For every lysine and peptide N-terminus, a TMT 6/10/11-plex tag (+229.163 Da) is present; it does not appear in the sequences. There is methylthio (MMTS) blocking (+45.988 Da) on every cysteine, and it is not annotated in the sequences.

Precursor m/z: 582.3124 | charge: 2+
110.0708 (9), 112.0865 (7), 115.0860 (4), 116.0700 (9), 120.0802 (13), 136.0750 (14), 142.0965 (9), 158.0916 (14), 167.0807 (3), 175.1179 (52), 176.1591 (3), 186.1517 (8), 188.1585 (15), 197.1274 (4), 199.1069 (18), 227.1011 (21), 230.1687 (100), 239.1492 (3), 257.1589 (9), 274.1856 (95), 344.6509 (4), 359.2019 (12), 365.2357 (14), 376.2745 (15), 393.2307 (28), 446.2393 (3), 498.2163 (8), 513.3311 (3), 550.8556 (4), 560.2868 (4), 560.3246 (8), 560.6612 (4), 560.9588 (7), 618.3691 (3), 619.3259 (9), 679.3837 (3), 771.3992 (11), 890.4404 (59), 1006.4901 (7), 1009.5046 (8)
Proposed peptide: YPEVGDVR, probability 0.99
Chemical formula: C49[13C]4H83N12[15N]O16
Calculated monoisotopic mass: 1162.6185 Da
Intensity explained: 73%
Backbone bonds with an ion: 4 of 7
Measured neutral mass: 1162.610 Da
Annotated peaks:
110.0708 9 ?
112.0865 7 imm R-NH3
115.0860 4 ?
116.0700 9 ?
120.0802 13 ?
136.0750 14 imm Y
142.0965 9 ?
158.0916 14 y1-NH3
167.0807 3 ?
175.1179 52 y1
176.1591 3 ?
186.1517 8 ?
188.1585 15 ?
197.1274 4 ?
199.1069 18 internal PE-CO
227.1011 21 internal PE
230.1687 100 whole tag
239.1492 3 ?
257.1589 9 y2-NH3
274.1856 95 y2
344.6509 4 ?
359.2019 12 ?
365.2357 14 a1
376.2745 15 ?
393.2307 28 b1
446.2393 3 ?
498.2163 8 internal PEVGD
513.3311 3 ?
550.8556 4 ?
560.2868 4 ?
560.3246 8 ?
560.6612 4 ?
560.9588 7 ?
618.3691 3 ?
619.3259 9 b3
679.3837 3 ?
771.3992 11 y7
890.4404 59 b6
1006.4901 7 ?
1009.5046 8 ?

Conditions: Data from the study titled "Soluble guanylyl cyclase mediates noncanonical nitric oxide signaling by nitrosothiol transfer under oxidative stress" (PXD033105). The study covers Mus musculus and Rattus norvegicus. Digestion enzyme: trypsin. Spectrometer: Q Exactive HF.